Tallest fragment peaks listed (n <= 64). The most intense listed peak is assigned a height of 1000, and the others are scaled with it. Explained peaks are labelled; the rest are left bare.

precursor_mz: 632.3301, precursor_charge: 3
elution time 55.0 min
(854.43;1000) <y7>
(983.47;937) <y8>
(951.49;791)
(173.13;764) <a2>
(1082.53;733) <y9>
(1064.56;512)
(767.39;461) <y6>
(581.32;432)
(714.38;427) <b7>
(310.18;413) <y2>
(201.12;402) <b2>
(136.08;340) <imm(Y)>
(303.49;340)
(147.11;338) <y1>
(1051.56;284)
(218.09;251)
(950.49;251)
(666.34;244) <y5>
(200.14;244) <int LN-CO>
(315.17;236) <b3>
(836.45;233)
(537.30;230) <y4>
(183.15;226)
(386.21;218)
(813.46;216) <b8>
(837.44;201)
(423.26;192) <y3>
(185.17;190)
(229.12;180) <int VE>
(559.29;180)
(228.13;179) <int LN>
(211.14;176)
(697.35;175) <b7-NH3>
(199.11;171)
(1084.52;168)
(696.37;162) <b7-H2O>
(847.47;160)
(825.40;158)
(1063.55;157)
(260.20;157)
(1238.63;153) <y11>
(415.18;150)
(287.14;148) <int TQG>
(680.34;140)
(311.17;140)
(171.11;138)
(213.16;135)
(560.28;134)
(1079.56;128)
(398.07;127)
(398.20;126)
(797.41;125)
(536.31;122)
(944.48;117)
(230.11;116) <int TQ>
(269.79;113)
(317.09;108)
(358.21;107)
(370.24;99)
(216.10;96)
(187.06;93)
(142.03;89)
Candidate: SLNLTQGVVESTENIYK - very strong, 99%
Matched intensity: 52%; Bonds covered: 13 of 16; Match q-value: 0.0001; Protein: Pyridoxal-dependent decarboxylase domain-containing protein 1 (Dmel\CG1486, Q9VRG8); Organism: Drosophila melanogaster; Measured neutral mass: 1893.968 Da

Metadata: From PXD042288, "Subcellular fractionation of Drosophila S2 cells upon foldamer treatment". The analysed material came from Drosophila melanogaster. Recorded for this sample: material: cultured cells; medium: Schneider's Drosophila medium; time: 48 h. Protease: trypsin. Tandem mass spectra were obtained on Q Exactive HF by means of HCD fragmentation.